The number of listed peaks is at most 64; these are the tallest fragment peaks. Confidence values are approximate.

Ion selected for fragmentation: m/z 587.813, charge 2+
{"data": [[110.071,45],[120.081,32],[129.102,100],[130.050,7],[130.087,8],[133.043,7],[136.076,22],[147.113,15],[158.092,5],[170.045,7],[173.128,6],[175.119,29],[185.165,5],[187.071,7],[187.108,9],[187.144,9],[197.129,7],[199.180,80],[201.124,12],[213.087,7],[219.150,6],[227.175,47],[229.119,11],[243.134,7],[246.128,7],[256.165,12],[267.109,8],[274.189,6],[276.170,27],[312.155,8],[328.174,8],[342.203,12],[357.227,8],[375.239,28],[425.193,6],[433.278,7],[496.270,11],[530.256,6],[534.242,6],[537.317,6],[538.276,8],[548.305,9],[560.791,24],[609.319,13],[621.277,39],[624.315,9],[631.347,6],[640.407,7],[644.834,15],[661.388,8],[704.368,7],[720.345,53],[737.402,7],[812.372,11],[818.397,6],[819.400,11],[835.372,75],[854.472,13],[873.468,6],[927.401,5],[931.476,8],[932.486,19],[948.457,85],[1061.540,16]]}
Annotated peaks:
ion	m/z
y1	175.119
y4	534.242
y5	621.277
y6	720.345
y7	835.372
y8	948.457
y9	1061.540
b2	227.175
y1-NH3	158.092
a2	199.180
internal-LID	342.203
Likeliest peptide: ILIDVSNNMR
Posterior probability: 99%
Chemical formula: C49H87N15O16S
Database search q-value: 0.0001
Source protein: Metalloreductase STEAP2 (Steap2, Q8BWB6)
Organism: Mus musculus
Measured neutral mass: 1173.611 Da
Further peaks fit a co-eluting peptide: RLEAELAAHEPAIQGVLDTGKK (4+), giving y1 147.113, y4 433.278, y5 548.305, y6 661.388, b8 854.472

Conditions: The sample under study is from Mus musculus. Proteolysis: trypsin. Spectra were recorded on Orbitrap Exploris 480 using HCD fragmentation.